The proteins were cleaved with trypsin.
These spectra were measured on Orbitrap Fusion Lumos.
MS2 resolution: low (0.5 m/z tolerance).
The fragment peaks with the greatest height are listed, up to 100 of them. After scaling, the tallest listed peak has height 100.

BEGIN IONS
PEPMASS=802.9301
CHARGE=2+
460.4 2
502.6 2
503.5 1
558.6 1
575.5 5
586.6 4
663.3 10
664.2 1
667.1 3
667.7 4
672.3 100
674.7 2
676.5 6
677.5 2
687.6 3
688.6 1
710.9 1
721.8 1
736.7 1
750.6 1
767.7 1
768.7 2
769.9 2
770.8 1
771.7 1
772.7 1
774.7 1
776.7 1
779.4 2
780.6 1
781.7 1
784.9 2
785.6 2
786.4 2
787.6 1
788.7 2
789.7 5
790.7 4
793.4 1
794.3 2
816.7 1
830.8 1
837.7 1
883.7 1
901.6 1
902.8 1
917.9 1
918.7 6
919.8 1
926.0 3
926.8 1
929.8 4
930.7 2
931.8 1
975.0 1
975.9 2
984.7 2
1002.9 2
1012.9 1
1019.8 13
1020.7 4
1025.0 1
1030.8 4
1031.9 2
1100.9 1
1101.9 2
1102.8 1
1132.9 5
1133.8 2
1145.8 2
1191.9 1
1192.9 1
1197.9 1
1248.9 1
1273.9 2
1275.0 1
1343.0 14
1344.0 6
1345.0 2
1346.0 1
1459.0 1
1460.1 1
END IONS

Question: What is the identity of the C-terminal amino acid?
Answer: Lysine, symbol K.

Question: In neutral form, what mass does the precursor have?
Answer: 1603.846 Da, which is the difference m/z − 1.00728 multiplied by 2.

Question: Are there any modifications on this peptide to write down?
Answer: Nope.

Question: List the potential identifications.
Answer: YVPLLTELTDQANK
How sure: 99%
Other contenders: nothing close

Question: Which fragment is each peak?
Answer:
  575.5 y5+
  586.6 b5+
  663.3 y12-H2O++
  672.3 y12++
  676.5 y6+
  677.5 y6+ 13C
  687.6 b6+
  688.6 b6+ 13C
  789.7 y7+
  918.7 y8+
  919.8 y8+ 13C
  929.8 b8+
  930.7 b8+ 13C
  1019.8 y9+
  1020.7 y9+ 13C
  1030.8 b9+
  1031.9 b9+ 13C
  1132.9 y10+
  1133.8 y10+ 13C
  1145.8 b10+
  1343.0 y12+
  1344.0 y12+ 13C
  1345.0 b12+
  1346.0 b12+ 13C